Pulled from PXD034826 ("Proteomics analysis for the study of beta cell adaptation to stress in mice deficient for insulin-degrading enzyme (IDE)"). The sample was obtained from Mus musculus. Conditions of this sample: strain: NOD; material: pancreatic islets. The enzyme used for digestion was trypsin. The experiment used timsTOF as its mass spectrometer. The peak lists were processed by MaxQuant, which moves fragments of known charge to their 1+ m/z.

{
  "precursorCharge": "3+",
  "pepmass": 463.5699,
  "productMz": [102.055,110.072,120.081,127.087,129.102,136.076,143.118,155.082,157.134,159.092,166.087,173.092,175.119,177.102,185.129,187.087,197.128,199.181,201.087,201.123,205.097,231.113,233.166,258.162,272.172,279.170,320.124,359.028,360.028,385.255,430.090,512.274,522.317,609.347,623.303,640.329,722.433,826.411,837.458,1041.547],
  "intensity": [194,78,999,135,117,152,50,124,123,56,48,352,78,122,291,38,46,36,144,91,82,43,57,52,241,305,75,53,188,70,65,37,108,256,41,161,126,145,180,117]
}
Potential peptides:
- AEFGFDLSHIPR [0.99]
Mods: none
Formula: C64H93N17O18
Calculated mass: 1387.6884 Da
Precursor error: -0.4 ppm
Order not fixed by the main ion series: A1-E2, G4-F5
Explained peaks:
120.081 → Imm-F
173.092 → a2
609.347 → y5
272.172 → y2
102.055 → Imm-E
837.458 → y7
201.087 → b2
722.433 → y6
177.102 → internal FG-CO
1041.547 → y9
522.317 → y4
201.123 → internal LS
205.097 → internal FG
175.119 → y1
110.072 → Imm-H
320.124 → internal GFD
385.255 → y3
512.274 → y9-H2O++